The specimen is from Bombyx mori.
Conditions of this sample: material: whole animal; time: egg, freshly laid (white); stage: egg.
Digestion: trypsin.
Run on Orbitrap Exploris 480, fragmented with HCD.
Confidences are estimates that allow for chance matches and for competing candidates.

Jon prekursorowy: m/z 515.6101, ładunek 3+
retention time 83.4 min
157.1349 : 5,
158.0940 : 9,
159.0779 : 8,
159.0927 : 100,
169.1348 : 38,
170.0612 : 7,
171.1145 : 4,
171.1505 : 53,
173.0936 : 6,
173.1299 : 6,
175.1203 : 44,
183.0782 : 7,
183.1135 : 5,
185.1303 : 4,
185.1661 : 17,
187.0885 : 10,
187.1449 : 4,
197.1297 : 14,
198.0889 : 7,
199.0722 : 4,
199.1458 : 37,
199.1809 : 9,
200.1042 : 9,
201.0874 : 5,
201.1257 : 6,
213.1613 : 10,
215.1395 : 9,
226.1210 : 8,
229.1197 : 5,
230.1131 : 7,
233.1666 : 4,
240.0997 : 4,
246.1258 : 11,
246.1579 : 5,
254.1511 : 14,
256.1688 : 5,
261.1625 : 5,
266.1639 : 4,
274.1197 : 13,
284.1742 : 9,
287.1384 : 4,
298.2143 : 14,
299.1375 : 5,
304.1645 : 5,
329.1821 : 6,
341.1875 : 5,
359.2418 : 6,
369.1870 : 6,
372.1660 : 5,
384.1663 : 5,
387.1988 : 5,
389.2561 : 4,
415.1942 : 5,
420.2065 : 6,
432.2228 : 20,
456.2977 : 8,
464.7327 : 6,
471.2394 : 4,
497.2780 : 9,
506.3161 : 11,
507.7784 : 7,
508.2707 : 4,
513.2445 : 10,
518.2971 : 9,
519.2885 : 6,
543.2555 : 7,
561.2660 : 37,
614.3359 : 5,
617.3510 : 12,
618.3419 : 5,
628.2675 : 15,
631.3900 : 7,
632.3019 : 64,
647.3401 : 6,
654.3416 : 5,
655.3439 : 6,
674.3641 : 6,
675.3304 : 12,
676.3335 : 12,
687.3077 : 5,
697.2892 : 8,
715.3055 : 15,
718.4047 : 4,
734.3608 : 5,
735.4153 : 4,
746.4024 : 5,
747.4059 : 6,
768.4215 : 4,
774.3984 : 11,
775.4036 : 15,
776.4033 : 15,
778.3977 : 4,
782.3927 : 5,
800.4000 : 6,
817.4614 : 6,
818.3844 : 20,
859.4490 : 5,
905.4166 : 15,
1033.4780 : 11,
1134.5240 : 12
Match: VVVLTGASWAEQER
Est. probability: 99%
Error: +5.8 ppm
Share of listed intensity explained: 52%
Backbone bonds with an ion: 11 of 13
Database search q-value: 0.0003
From protein: E1 ubiquitin-activating enzyme (A0A8R2AJ07)
Location: 154-167
Species: Bombyx mori
Measured neutral mass: 1543.808 Da
Residues the ladder does not order: G6-A7
Fragment matches: 175.1203 = y1, 304.1645 = y2, 432.2228 = y3, 561.2660 = y4, 632.3019 = y5, 818.3844 = y6, 905.4166 = y7, 1033.4780 = y9, 1134.5240 = y10, 199.1458 = b2, 298.2143 = b3, 158.0940 = y1-17, 287.1384 = y2-17, 415.1942 = y3-17, 543.2555 = y4-18, 171.1505 = a2, 159.0779 = internal TG, 173.0936 = internal AE-28, 183.0782 = internal AE-18, 185.1661 = internal VL-28, 187.1449 = internal LT-28, 197.1297 = internal LT-18, 201.0874 = internal AE, 213.1613 = internal VL, 215.1395 = internal LT, 230.1131 = internal TGA, 246.1258 = internal SW-28, 274.1197 = internal SW, 159.0927 = immonium W